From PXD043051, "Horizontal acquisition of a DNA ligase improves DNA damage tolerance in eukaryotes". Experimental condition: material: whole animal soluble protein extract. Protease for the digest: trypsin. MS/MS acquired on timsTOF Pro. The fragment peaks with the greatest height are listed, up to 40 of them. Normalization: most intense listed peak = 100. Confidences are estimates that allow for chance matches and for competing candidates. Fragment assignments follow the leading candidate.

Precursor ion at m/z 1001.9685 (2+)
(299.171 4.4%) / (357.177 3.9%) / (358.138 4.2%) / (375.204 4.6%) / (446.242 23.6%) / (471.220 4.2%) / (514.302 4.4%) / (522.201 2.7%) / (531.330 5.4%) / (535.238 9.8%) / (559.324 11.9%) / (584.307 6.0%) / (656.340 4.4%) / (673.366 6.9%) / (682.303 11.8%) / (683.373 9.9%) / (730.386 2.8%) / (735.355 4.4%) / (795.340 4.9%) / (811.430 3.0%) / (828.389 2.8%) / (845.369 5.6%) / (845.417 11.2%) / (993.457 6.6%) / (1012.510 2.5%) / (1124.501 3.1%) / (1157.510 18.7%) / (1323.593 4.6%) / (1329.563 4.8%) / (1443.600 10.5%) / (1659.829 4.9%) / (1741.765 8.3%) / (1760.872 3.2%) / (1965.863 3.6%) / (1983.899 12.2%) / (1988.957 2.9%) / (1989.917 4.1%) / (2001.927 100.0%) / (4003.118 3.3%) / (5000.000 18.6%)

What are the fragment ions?
535.24 y5 | 682.30 y6 | 845.37 y7 | 375.20 b3 | 446.24 b4 | 559.32 b5 | 673.37 b6 | 730.39 b7 | 845.42 b8 | 656.34 b6-17 | 828.39 b8-17 | 531.33 a5 | 993.46 parent-17^2+ | 299.17 int INA

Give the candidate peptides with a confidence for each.
#1 FINAINGDPDTYFSEDGK (prob. 90%)

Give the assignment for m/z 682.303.
Identity of m/z 682.303: y6 - the last 6 residues (FSEDGK), charge 1+.

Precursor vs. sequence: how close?
theoretical_mz=1001.9551; error=+13.4 ppm.